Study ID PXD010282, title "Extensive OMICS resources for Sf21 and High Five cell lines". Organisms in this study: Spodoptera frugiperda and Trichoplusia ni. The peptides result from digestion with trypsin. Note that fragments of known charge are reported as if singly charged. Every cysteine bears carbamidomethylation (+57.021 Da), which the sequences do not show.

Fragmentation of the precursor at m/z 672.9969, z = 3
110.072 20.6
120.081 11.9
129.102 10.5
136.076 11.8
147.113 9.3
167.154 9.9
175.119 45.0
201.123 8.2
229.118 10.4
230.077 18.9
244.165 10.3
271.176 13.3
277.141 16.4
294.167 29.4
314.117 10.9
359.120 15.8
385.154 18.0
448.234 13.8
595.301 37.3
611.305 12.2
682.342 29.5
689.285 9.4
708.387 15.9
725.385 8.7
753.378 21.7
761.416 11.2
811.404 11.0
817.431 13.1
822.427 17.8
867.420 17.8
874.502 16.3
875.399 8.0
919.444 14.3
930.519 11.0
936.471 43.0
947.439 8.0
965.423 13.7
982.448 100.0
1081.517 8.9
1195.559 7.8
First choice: HRPGYAANDVNNLFCLR
Confidence in the match: confident, 99%
Modified residues: only the fixed ones
Formula: C87H133N29O25S
Calculated mass: 2015.9748 Da
Precursor mass error: -2.9 ppm
Intensity explained: 72%
Backbone bonds with an ion: 11 of 16
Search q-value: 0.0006
Neutral mass: 2015.969 Da
Marked peaks:
110.072 imm(H)
120.081 imm(F)
136.076 imm(Y)
175.119 y1
230.077 int. ND
271.176 y2-NH3
277.141 b2-NH3
294.167 b2
595.301 y4
611.305 b5
682.342 b6
708.387 y5
725.385 a7
753.378 b7
822.427 y6
867.420 b8
919.444 y7-NH3
936.471 y7
965.423 b9-NH3
982.448 b9
1081.517 b10
1195.559 b11